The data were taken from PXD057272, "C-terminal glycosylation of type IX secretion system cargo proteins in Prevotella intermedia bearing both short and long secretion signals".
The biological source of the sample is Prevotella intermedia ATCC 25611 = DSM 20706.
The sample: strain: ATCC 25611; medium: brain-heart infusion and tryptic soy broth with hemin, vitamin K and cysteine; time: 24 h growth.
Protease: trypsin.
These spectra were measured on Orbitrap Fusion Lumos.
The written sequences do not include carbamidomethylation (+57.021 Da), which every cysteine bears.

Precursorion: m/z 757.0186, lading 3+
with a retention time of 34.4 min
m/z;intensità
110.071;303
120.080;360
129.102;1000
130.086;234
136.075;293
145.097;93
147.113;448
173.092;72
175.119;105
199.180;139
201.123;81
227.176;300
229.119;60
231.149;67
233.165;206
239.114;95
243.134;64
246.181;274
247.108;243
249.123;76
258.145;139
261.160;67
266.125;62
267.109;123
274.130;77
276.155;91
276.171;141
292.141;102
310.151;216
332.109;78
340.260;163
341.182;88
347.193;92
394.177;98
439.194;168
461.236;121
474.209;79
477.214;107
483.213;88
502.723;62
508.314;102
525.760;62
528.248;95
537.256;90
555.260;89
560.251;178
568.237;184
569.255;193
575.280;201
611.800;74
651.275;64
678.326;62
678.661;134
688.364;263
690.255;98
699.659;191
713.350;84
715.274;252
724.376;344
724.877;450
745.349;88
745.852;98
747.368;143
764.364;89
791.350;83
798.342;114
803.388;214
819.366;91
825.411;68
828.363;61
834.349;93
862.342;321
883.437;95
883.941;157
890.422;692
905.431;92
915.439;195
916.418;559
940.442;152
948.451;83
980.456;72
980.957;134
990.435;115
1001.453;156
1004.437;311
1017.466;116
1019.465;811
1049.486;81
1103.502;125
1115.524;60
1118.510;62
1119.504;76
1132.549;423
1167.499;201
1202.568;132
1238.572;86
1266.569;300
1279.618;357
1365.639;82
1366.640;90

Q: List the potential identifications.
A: ATHEEM(+15.99)FKFIESDLNNAEK (near certain)

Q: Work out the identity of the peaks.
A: imm(H) = 110.07, imm(F) = 120.08, y1-H2O = 129.10, y1-NH3 = 130.09, a2 = 145.10, y1 = 147.11, b2 = 173.09, int(DL-CO) = 201.12, int(DL) = 229.12, int(FI-CO) = 233.17, int(TH) = 239.11, int(IE) = 243.13, y2-H2O = 258.15, int(FI) = 261.16, int(HE) = 267.11, y2 = 276.16, int(FK) = 276.17, b3-H2O = 292.14, b3 = 310.15, int(ESD) = 332.11, y3 = 347.19, b4 = 439.19, y4 = 461.24, b9-H2O++ = 560.25, b5 = 568.24, b9++ = 569.26, y5 = 575.28, b6-CH4SO = 651.28, y6 = 688.36, y17+++ = 699.66, b6 = 715.27, b13++ = 791.35, b7-CH4SO = 798.34, y7 = 803.39, a7 = 834.35, b7 = 862.34, y8 = 890.42, y16-CH4SO++ = 948.45, y16++ = 980.46, y16++ iso1 = 980.96, b8 = 990.44, y9-H2O = 1001.45, y9 = 1019.47, y10-NH3 = 1115.52, b9-H2O = 1119.50, y10 = 1132.55, y11 = 1279.62